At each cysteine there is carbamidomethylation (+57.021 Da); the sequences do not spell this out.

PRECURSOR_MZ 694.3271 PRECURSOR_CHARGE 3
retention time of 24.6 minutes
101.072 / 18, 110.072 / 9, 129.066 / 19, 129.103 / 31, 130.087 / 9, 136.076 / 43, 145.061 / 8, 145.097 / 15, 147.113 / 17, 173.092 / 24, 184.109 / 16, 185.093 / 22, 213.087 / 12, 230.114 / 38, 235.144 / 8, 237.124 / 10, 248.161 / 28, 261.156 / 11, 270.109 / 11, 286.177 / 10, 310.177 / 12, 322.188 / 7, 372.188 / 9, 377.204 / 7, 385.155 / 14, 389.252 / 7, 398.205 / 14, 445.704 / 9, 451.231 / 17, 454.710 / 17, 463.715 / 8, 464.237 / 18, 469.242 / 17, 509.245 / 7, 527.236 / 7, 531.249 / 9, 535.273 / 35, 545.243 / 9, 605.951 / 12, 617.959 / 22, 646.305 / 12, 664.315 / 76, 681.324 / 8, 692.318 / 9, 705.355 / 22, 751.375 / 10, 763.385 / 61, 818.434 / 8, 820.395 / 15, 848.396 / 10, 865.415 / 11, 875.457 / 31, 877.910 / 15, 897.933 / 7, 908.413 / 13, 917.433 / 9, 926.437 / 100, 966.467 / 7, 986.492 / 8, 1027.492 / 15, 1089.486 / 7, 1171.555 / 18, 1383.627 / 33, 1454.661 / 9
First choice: GATPN[+0.9840]GKAPDGSTYVEASETK
Chance of being right: 98%
Lower-ranked matches: none
Theoretical neutral mass: 2079.9597 Da
Error: -0.1 ppm
Share of listed intensity explained: 63%
Neutral mass: 2079.959 Da
Assignments:
147.11 → y_1 +K
248.16 → y_2 +T
377.20 → y_3 +E
464.24 → y_4 +S
535.27 → y_5 +A
664.32 → y_6 +E
763.39 → y_7 +V
1027.49 → y_9 +TY
1171.56 → y_11 +GS
1383.63 → y_13 +PD
692.32 → y_13++
1454.66 → y_14 +A
820.40 → y_16++ +GK
877.91 → y_17++ +N[+0.9840]
617.96 → y_18+++ +P
129.07 → b_2 +GA
230.11 → b_3 +T
398.21 → b_9++
129.10 → y_1-H2O
130.09 → y_1-NH3
646.31 → y_6-H2O
917.43 → y_18-H2O++
681.32 → b_8-NH3
908.41 → b_19-H2O++
101.07 → a_2
145.06 → internal GS
145.10 → internal AT-CO
173.09 → internal AT
185.09 → internal PN[+0.9840]-CO
213.09 → internal PN[+0.9840]
270.11 → internal PN[+0.9840]G
372.19 → internal N[+0.9840]GKA
469.24 → internal PN[+0.9840]GKA
136.08 → immonium Y

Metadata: Material from Actinia fragacea was analysed. Experimental condition: extract: SDT buffer protein extract, trypsin digest. Proteolysis: trypsin. Measured on Q Exactive HF (HCD).